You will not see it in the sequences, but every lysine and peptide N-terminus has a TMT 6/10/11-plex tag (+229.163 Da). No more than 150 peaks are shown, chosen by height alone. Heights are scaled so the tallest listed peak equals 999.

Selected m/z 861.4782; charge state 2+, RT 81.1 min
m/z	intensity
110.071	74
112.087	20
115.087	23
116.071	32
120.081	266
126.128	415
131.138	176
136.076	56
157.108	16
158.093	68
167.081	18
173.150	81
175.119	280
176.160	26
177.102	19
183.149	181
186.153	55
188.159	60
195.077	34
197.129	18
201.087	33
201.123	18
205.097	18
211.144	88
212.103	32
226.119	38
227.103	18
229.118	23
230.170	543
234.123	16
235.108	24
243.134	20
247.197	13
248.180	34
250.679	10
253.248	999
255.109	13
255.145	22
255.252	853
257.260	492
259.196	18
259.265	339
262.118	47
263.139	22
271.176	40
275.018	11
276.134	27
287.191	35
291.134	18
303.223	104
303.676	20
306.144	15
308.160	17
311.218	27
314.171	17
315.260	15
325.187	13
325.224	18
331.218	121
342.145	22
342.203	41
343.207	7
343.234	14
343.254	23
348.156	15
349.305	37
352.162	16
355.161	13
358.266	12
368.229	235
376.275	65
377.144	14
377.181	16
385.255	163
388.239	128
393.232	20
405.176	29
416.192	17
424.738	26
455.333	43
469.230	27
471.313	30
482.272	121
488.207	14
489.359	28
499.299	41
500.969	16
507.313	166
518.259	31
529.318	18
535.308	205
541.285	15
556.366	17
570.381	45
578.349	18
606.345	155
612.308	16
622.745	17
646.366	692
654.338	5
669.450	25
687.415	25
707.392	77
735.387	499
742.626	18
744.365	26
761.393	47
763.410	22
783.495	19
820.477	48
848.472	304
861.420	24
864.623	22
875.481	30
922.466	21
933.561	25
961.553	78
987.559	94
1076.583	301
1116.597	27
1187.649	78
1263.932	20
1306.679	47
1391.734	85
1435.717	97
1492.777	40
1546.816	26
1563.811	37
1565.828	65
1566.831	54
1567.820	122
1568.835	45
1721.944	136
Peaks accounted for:
  175.119 y1 +R
  385.255 y3 +PI
  499.299 y4 +N
  646.366 y5 +F
  761.393 y6 +D
  987.559 y8 +LI
  1116.597 y9 +E
  1187.649 y10 +A
  1391.734 y12 +GF
  331.218 b1 +T
  388.239 b2 +G
  535.308 b3 +F
  606.345 b4 +A
  735.387 b5 +E
  848.472 b6 +L
  961.553 b7 +I
  1076.583 b8 +D
  157.108 y1-H2O
  158.093 y1-NH3
  271.176 y2-NH3
  368.229 y3-NH3
  482.272 y4-NH3
  744.365 y6-NH3
  303.223 a1
  507.313 a3
  578.349 a4
  707.392 a5
  820.477 a6
  933.561 a7
  1721.944 precursor
  177.102 int(GF-CO)
  183.149 int(PI-CO)
  201.087 int(AE)
  201.123 int(ID-CO)
  205.097 int(GF)
  211.144 int(PI)
  212.103 int(NP)
  229.118 int(ID)
  234.123 int(FN-CO)
  243.134 int(EL)
  262.118 int(FN)
  276.134 int(GFA)
  314.171 int(AEL)
  325.187 int(NPI)
  342.203 int(LID)
  348.156 int(FAE)
  377.144 int(DFN)
  405.176 int(GFAE)
  112.087 R-NH3 immonium
  120.081 F immonium
  230.170 whole tag
  126.128 tag reporter
  131.138 tag reporter
  343.207 int(LID) 13C
Putative peptide: TGFAELIDFNPIR (very strong)
PTMs: only the fixed ones | Precursor mass error: +3.9 ppm | Explained intensity: 57% | Backbone bonds with an ion: 11 of 12 | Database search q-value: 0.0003 | Order not shown by the fragments: P11-I12

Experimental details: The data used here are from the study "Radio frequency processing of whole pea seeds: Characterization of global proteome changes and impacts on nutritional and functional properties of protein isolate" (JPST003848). Species sampled: Lathyrus oleraceus subsp. oleraceus. The sample: material: seed protein isolate. The proteins were cleaved with trypsin. Measurements were performed with Q Exactive as the instrument.